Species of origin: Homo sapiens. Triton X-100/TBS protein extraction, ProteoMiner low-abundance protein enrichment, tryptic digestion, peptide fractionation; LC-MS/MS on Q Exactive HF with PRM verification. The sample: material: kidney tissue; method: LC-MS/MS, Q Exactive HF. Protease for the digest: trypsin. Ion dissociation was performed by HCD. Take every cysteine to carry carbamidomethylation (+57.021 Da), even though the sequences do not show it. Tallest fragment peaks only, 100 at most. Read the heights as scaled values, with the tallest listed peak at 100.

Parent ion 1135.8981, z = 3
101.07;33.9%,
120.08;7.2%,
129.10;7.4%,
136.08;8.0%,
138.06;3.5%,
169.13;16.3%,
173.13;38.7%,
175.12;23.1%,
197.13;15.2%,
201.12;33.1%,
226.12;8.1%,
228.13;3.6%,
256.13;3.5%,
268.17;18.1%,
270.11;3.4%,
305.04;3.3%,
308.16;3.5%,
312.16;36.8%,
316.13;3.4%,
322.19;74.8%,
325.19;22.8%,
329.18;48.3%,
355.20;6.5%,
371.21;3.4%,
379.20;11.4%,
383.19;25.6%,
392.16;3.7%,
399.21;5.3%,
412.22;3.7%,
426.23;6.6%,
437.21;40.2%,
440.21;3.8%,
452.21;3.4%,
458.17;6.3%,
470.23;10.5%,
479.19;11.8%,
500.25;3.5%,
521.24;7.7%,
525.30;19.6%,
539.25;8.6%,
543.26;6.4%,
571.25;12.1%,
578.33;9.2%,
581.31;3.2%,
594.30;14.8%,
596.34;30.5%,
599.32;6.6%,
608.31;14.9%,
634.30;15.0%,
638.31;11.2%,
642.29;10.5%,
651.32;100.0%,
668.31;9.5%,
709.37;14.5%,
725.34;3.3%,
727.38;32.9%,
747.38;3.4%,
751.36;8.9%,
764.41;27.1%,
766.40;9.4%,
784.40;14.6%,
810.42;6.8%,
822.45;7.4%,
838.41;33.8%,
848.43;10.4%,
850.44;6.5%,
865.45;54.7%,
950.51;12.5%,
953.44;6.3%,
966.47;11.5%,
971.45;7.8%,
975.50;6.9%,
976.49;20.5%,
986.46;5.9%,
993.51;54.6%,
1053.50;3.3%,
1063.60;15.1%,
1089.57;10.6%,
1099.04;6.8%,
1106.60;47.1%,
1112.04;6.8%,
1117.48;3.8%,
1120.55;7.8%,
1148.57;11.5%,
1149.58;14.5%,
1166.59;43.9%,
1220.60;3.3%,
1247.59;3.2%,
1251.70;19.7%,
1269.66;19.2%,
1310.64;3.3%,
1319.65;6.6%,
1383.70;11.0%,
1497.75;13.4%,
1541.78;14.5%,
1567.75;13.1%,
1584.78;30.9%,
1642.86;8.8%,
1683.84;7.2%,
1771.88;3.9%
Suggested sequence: TVQPVAMGPDGLPVDASSVSNNYIQTLGR[Deamidated]DFR
Conf.: high
Other contenders: -
Modifications: citrullination on R29; Formula: C147H233N41O50S; Monoisotopic mass: 3404.6671 Da; Precursor error: +1.6 ppm; Protein's organism: Homo sapiens; Residues the ladder does not order: T1-V2, P9-G11, P13-S18
Assigned peaks:
- 175.12: y1
- 322.19: y2
- 437.21: y3
- 594.30: y4
- 651.32: y5
- 764.41: y6
- 865.45: y7
- 993.51: y8
- 1106.60: y9
- 1269.66: y10
- 1383.70: y11
- 1497.75: y12
- 1584.78: y13
- 1683.84: y14
- 1120.55: y20²⁺
- 201.12: b2
- 329.18: b3
- 426.23: b4
- 525.30: b5
- 596.34: b6
- 727.38: b7
- 784.40: b8
- 1053.50: b11
- 1166.59: b12
- 634.30: y5-NH3
- 747.38: y6-NH3
- 848.43: y7-NH3
- 975.50: y8-H2O
- 976.49: y8-NH3
- 1089.57: y9-NH3
- 1567.75: y13-NH3
- 1112.04: y20-NH3²⁺
- 312.16: b3-NH3
- 578.33: b6-H2O
- 709.37: b7-H2O
- 766.40: b8-H2O
- 1148.57: b12-H2O
- 173.13: a2
- 169.13: internal-PV-CO
- 197.13: internal-PV
- 226.12: internal-QP
- 228.13: internal-VQ
- 268.17: internal-PVA
- 270.11: internal-GPD
- 316.13: internal-SNN
- 325.19: internal-VQP
- 383.19: internal-PDGL
- 392.16: internal-NNY
- 399.21: internal-PVAM
- 470.23: internal-PVDAS
- 479.19: internal-SNNY
- 101.07: imm. Q
- 120.08: imm. F
- 136.08: imm. Y
- 1149.58: b12-H2O isotope